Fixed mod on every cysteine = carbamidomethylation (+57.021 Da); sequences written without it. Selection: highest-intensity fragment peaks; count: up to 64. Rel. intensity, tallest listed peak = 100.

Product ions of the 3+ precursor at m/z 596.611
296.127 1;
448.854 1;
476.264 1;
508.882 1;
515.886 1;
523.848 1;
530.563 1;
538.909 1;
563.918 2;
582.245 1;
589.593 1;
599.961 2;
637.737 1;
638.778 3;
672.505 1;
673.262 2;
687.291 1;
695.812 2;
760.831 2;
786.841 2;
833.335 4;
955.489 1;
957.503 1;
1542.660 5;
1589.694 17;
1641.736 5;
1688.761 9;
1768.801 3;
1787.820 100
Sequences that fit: {"VVAQNPGEPEFHQAVK and a calcium ion in place of two protons (+37.947 Da), position not fixed by the fragments": "40%"}
Neutral mass: 1786.811 Da
Peaks accounted for:
y11^2	638.778
y12-NH3^2	687.291
y12^2	695.812
y14-NH3^2	786.841
b8	833.335
y8	955.489
b14	1542.660
y14	1589.694
b15	1641.736
y15	1688.761
precursor	1787.820

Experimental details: Digestion was done with trypsin.